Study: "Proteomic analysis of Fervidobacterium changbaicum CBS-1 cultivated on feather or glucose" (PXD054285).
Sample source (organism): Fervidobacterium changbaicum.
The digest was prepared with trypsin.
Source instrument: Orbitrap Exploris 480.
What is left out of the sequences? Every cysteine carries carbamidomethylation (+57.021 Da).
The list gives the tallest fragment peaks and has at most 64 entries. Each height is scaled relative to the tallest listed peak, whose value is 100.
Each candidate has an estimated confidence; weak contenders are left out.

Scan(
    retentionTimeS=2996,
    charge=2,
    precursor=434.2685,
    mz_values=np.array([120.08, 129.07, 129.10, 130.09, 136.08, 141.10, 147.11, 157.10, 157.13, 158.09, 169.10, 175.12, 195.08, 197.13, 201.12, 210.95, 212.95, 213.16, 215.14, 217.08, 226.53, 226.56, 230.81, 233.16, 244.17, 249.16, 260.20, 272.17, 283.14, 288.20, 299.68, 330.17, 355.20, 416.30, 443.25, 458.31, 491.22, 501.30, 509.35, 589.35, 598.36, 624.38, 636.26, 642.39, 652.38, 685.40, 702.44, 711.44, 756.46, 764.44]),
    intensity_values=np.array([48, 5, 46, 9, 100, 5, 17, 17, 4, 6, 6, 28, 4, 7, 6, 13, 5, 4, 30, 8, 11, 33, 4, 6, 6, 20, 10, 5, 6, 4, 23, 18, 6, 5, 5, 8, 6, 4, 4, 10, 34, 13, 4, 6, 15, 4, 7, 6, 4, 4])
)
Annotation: y1 +K = 147.11, y2 +P = 244.17, y5 +GIS = 501.30, y6 +P = 598.36, y6(2+) = 299.68, y7 +L = 711.44, b2 +GV = 157.10, b7 = 624.38, y1-NH3 = 130.09, a2 = 129.10, internal PGIS = 355.20
What it could be: {"GVLPGISPK": "98%"}
PTMs: none; Formula: C40H70N10O11; Explained intensity: 28%; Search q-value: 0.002; Protein match: ABC transporter permease (CBS1_08480, A0AAE5XBM2); Taxon: Fervidobacterium changbaicum; Precursor neutral mass: 866.522 Da